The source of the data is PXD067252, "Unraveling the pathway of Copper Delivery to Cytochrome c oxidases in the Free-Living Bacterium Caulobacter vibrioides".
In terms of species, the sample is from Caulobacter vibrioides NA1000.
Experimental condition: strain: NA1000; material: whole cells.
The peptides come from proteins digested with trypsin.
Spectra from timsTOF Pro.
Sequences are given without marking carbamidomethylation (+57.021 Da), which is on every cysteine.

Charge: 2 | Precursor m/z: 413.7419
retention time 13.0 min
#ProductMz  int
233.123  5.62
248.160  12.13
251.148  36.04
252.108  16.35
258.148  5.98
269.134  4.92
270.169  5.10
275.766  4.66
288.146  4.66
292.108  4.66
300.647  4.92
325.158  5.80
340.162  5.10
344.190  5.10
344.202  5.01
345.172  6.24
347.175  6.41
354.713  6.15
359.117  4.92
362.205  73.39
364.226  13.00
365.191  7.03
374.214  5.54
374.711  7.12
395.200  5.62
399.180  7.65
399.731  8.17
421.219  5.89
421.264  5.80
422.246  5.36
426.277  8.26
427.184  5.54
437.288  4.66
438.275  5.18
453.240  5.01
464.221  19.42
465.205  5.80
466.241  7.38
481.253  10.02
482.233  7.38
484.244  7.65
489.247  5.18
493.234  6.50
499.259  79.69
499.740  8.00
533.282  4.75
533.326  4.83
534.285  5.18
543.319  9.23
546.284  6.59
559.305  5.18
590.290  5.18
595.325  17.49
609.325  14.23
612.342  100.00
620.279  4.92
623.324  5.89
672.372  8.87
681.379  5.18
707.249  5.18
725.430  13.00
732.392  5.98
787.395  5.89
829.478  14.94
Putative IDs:
1. TLLHNTK, 0.99
Backbone bonds with an ion: 5 of 6
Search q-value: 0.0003
Protein: Aspartate protease (CCNA_00508, A0A0H3C3W8)
Neutral mass: 825.469 Da
Order not shown by the fragments: T6-K7
Ions assigned: {"248.160": "y(2)", "251.148": "internal LH", "252.108": "internal HN", "344.190": "y(3)-H2O", "345.172": "y(3)-NH3", "362.205": "y(3)", "365.191": "internal LHN", "466.241": "internal LHNT", "481.253": "y(4)-H2O", "482.233": "y(4)-NH3", "499.259": "y(4)", "595.325": "y(5)-NH3", "612.342": "y(5)", "725.430": "y(6)"}